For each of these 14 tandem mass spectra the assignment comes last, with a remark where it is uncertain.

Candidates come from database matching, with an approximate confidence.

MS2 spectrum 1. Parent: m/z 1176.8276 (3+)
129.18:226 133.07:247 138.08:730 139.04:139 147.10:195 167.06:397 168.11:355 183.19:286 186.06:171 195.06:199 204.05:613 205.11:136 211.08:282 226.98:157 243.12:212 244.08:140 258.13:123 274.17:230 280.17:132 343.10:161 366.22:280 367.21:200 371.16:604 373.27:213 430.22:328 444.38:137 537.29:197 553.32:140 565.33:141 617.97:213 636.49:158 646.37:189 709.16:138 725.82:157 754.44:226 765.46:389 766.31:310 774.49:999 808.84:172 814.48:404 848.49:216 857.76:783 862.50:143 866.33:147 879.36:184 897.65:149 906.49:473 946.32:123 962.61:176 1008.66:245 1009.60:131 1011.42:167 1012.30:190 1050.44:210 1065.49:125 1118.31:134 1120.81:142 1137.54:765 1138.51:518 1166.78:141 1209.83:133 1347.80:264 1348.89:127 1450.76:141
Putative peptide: AGADIHAENEEPLC(cam)PLPS(ph)PPTSDSDSDSEGPEK 90%
Monoisotopic mass: 3527.4559 Da
Precursor mass error: +1.4 ppm
Species: Homo sapiens
Peak assignments:
  129.18 b(2)
  147.10 y(1)
  373.27 y(3)
  430.22 y(4)
  565.33 b(6)
  617.97 b(12)^2
  636.49 b(7)
  646.37 y(6)
  754.44 b(14)^2
  765.46 b(8)
  774.49 y(15)^2
  848.49 y(8)
  857.76 y(16)^2 or y(17)-98^2
  862.50 b(9)-17
  879.36 b(9)
  906.49 y(17)^2
  962.61 y(19)-98^2
  1008.66 b(10)
  1009.60 b(10)+i
  1011.42 y(19)^2
  1050.44 y(10)
  1137.54 b(11)
  1138.51 b(11)+i
  1347.80 b(13)
  1348.89 b(13)+i
  1450.76 y(14)

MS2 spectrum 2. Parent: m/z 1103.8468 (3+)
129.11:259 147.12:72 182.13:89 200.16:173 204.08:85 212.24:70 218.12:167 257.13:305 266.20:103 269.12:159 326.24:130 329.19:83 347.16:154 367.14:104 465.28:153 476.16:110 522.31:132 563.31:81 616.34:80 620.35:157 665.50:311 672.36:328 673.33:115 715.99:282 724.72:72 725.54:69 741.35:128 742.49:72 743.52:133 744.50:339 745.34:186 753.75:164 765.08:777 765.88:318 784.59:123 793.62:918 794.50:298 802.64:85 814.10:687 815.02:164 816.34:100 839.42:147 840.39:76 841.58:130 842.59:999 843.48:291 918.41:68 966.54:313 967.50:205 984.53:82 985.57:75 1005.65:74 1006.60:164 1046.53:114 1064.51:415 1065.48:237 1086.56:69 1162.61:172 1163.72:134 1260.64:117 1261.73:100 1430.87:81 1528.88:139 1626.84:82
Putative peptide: none found

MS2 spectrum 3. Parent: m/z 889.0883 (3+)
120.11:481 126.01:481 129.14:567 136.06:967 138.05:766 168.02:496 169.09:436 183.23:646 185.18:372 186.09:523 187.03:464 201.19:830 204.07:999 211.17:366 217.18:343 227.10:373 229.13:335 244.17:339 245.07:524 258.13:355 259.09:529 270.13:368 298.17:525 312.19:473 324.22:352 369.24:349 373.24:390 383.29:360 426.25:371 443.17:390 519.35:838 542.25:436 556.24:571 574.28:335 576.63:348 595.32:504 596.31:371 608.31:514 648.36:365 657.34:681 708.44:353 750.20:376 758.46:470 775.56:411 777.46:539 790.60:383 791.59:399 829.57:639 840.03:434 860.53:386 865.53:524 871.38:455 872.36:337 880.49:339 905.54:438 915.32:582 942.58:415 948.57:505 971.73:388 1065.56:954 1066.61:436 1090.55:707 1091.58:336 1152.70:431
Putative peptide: ISS(ph)LDQLVEGESYVC(cam)GSIEPFKK 70%; else IS(ph)SLDQLVEGESYVC(cam)GSIEPFKK 20%; else ISSLDQLVEGES(ph)YVC(cam)GSIEPFKK 10%
Species: Homo sapiens
Peak assignments for the leading candidate:
  120.11 imm F
  136.06 imm Y
  201.19 b(2)
  383.29 b(4)-98
  519.35 y(4)
  648.36 y(5)
  865.53 y(15)^2
  905.54 y(8)
  915.32 y(16)^2
  971.73 y(17)^2
  1065.56 y(9) or b(9)

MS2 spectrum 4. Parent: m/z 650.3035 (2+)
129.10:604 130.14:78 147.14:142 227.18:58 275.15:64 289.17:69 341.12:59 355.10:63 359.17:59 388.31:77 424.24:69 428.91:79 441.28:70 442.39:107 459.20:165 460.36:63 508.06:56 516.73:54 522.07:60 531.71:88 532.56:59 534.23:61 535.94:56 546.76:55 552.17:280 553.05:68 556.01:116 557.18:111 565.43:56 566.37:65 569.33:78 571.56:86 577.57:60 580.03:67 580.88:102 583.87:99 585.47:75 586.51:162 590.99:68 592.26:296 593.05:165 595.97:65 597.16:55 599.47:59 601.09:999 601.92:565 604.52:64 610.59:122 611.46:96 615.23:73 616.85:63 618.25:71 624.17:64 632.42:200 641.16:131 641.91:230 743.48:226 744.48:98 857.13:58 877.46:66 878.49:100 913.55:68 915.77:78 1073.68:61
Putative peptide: KC(cam)ST(ph)PEEIKK 85%; else KC(cam)S(ph)TPEEIKK 15%
Monoisotopic mass: 1298.5942 Da
Precursor mass error: -1.3 ppm
Species: Homo sapiens
Peak assignments for the leading candidate:
  129.10 y(1)-18
  147.14 y(1)
  275.15 y(2)
  289.17 b(2)
  359.17 b(3)-17
  388.31 y(3)
  459.20 b(4)-98
  460.36 b(4)-98+i
  586.51 y(9)^2
  601.09 precursor-98^2
  641.16 precursor-18^2
  743.48 y(6)
  744.48 y(6)+i
  913.55 y(8)-98
  1073.68 y(9)-98

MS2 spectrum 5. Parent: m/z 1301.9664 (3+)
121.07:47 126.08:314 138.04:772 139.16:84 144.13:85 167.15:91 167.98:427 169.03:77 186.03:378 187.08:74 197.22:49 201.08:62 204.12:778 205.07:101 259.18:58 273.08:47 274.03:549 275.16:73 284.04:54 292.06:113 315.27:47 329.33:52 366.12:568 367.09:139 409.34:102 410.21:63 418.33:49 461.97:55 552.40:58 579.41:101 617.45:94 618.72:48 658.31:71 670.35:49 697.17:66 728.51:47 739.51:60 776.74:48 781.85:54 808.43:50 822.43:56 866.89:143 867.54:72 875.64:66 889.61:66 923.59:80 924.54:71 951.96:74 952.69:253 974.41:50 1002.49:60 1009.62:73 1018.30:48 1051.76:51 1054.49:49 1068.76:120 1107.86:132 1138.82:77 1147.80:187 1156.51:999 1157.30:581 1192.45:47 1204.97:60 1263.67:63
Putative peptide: unknown

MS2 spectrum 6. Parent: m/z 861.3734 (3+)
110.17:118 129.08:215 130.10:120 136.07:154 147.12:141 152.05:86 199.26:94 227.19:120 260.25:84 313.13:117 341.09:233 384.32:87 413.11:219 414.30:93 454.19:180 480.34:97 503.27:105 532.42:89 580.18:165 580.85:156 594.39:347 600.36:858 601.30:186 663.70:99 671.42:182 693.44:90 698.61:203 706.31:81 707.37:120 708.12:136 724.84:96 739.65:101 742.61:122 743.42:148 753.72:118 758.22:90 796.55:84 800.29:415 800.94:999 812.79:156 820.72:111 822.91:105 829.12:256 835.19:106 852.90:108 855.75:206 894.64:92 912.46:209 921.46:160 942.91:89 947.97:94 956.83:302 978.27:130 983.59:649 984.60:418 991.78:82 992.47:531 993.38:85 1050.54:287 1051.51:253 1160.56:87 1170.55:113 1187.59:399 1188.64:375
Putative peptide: YC(cam)RPESQEHPEADPGSAAPY(ph)LK 99%
Monoisotopic mass: 2581.0945 Da
Precursor mass error: +1.5 ppm
Species: Homo sapiens
Peak assignments:
  110.17 imm H
  136.07 imm Y
  147.12 y(1)
  260.25 y(2)
  480.34 b(3)
  503.27 y(3)
  594.39 b(9)^2
  600.36 y(4)
  601.30 y(4)+i
  671.42 y(5)
  698.61 y(13)^2 or b(11)-18^2
  706.31 b(5)
  707.37 b(11)^2
  800.29 b(13)^2
  855.75 precursor-18^3
  921.46 b(7)
  956.83 b(17)^2
  983.59 y(9)
  984.60 y(9)+i
  1050.54 b(8)
  1170.55 b(9)-17
  1187.59 b(9)
  1188.64 b(9)+i

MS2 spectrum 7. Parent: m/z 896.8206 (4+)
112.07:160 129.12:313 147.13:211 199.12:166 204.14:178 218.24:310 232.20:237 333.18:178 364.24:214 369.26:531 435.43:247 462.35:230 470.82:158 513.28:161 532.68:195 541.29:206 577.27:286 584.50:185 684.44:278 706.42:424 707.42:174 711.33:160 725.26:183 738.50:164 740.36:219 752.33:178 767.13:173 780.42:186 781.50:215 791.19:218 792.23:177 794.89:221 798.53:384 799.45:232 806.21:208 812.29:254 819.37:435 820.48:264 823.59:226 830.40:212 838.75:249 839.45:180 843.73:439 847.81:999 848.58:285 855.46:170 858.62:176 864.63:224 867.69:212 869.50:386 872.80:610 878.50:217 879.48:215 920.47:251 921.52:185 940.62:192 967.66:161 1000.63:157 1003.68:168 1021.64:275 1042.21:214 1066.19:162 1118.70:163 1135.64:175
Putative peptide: unknown

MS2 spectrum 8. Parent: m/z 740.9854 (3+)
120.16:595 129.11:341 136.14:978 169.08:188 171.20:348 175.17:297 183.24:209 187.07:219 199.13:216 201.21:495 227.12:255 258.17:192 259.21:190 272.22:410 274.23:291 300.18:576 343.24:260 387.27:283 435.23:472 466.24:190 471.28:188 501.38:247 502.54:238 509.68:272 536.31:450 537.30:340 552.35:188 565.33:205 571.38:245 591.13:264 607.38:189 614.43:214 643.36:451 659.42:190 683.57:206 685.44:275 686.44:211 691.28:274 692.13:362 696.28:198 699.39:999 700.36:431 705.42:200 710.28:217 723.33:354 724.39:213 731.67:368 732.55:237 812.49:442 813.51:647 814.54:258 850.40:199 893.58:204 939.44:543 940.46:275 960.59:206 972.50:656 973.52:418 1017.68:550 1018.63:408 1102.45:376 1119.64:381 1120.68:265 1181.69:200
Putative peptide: SRS(ph)PSDSAAYFC(cam)IYTYPR 80%; else SRSPS(ph)DSAAYFC(cam)IYTYPR 10%
Species: Homo sapiens
Peak assignments for the leading candidate:
  120.16 imm F
  136.14 imm Y
  175.17 y(1)
  227.12 b(2)-17
  272.22 y(2)
  435.23 y(3)
  536.31 y(4)
  696.28 b(12)-18^2
  699.39 y(5)
  700.36 y(5)+i
  705.42 b(12)^2
  710.28 b(6)
  812.49 y(6)
  850.40 b(8)-18
  939.44 b(9)
  940.46 b(9)+i
  972.50 y(7)
  973.52 y(7)+i
  1102.45 b(10)
  1119.64 y(8)
  1120.68 y(8)+i

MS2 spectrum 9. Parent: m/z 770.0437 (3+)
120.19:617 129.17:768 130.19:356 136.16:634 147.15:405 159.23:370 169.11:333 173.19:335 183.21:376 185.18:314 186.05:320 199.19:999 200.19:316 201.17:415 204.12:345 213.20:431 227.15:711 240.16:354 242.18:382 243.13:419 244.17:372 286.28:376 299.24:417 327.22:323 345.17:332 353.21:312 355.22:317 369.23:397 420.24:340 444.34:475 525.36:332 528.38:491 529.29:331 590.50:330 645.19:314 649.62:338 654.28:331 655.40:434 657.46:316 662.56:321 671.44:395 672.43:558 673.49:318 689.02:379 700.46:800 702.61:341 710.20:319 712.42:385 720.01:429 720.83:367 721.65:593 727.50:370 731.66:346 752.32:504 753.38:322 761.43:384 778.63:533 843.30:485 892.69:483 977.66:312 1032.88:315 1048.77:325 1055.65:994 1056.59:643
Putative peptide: ILQGLVEGVTY(ph)PAC(cam)HGIWSK 95%; else ILQGLVEGVT(ph)YPAC(cam)HGIWSK 5%
Monoisotopic mass: 2307.1123 Da
Precursor mass error: -1.3 ppm
Peak assignments for the leading candidate:
  147.15 y(1)
  159.23 imm W
  199.19 a(2)
  227.15 b(2)
  327.22 a(3)
  355.22 b(3)
  420.24 y(3)
  525.36 b(5)
  590.50 y(5)
  700.46 y(11)^2
  727.50 y(6)
  778.63 y(13)^2
  843.30 y(14)^2
  892.69 y(15)^2
  977.66 y(17)^2
  1055.65 y(9)
  1056.59 y(9)+i

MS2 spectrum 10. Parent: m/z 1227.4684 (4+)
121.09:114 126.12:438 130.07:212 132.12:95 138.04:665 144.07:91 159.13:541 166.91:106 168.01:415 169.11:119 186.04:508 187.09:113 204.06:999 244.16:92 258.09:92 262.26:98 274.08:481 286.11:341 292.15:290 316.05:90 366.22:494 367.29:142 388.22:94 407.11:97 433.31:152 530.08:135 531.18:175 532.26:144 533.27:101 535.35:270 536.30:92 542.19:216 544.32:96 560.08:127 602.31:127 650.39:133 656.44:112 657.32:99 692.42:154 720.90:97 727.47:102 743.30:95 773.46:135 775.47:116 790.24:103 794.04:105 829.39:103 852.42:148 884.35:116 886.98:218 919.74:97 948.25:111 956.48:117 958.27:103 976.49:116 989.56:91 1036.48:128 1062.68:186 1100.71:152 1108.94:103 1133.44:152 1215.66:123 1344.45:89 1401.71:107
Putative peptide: no peptide assigned

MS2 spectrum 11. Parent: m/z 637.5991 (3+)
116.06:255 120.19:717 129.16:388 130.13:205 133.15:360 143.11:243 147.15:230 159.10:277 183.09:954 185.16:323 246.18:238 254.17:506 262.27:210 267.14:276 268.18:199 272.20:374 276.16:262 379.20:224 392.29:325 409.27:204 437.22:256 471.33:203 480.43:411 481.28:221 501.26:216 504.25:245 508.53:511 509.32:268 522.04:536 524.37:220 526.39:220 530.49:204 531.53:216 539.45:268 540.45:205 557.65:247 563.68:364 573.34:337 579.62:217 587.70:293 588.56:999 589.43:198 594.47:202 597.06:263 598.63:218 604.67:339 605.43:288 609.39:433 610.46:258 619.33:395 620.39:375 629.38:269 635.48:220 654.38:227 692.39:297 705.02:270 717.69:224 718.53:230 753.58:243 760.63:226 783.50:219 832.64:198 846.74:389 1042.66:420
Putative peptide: DC(cam)SYGAVTS(ph)PTSTLESR 45%; else DC(cam)SYGAVTSPT(ph)STLESR 35%; else DC(cam)SYGAVTSPTS(ph)TLESR 10%
Species: Homo sapiens
Peak assignments for the leading candidate:
  262.27 y(2)
  276.16 b(2)
  480.43 y(9)-98^2
  504.25 y(4)
  579.62 y(10)^2
  629.38 y(11)^2
  692.39 y(6)

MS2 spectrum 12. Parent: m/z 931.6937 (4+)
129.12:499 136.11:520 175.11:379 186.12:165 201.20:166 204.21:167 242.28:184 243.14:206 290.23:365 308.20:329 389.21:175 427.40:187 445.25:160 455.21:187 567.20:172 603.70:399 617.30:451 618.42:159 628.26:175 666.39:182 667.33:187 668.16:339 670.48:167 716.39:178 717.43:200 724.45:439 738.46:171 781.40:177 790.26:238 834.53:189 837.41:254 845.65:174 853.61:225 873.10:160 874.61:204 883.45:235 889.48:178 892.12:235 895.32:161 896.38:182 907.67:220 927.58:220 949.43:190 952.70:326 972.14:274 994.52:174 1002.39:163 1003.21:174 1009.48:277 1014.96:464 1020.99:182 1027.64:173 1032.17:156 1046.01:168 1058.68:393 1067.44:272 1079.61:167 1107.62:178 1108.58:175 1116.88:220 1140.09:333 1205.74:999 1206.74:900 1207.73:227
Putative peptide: GSYM(ox)EVEDNRS(ph)QVETDDLILKPGVVHVIDVDR 70%; else GSYM(ox)EVEDNRSQVET(ph)DDLILKPGVVHVIDVDR 20%
Species: Homo sapiens
Peak assignments for the leading candidate:
  136.11 imm Y
  175.11 y(1)
  290.23 y(2)
  308.20 b(3)
  389.21 y(3)
  455.21 b(4)
  603.70 y(11)^2
  617.30 y(5)
  618.42 y(5)+i
  716.39 y(6)
  853.61 y(7)
  873.10 b(22)^3
  907.67 precursor-98^4
  952.70 y(8)
  1014.96 y(26)^3 or y(27)-98^3
  1067.44 y(19)^2
  1116.88 y(20)^2
  1205.74 y(11)
  1206.74 y(11)+i

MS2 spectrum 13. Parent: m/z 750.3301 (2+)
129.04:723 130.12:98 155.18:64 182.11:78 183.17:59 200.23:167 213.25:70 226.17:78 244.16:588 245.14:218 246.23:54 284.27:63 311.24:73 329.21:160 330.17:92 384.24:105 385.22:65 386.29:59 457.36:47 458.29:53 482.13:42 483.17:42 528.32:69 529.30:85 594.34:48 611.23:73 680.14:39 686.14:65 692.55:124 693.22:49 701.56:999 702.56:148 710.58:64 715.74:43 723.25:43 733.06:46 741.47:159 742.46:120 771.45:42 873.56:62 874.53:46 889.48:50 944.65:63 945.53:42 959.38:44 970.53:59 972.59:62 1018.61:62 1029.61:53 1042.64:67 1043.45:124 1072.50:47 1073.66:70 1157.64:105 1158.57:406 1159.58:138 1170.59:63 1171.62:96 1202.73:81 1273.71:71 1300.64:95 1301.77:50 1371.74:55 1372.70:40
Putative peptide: unknown

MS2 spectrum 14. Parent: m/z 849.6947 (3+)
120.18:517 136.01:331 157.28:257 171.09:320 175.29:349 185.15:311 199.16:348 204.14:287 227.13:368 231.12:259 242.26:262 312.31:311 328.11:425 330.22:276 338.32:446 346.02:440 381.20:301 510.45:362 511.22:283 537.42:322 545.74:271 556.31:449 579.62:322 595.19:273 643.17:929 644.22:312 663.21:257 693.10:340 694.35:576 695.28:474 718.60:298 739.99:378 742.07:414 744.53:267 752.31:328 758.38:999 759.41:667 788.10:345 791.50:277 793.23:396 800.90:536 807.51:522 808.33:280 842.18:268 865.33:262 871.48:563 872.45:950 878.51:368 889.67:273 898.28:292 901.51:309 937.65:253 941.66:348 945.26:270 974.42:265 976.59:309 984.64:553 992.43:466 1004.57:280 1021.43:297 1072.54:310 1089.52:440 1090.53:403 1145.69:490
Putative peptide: SPS(ph)QDFSFIEDTEILDSAM(ox)YR 50%; else S(ph)PSQDFSFIEDTEILDSAM(ox)YR 40%; else SPSQDFS(ph)FIEDTEILDSAM(ox)YR 5%
Species: Homo sapiens
Peak assignments for the leading candidate:
  120.18 imm F
  136.01 imm Y
  175.29 y(1)
  185.15 b(2)
  338.32 y(2)
  556.31 y(4)
  595.19 b(5)
  758.38 y(6)
  871.48 y(7)
  984.64 y(8)
  1089.52 b(9)

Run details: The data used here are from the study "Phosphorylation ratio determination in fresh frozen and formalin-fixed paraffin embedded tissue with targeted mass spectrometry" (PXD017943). This sample is of Homo sapiens origin. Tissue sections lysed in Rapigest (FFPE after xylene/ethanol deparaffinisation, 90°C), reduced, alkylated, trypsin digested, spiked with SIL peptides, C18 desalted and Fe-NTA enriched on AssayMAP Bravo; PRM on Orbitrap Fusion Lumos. Tandem mass spectra were obtained on Orbitrap Fusion Lumos. Expect fragment mass errors of up to 0.5 m/z.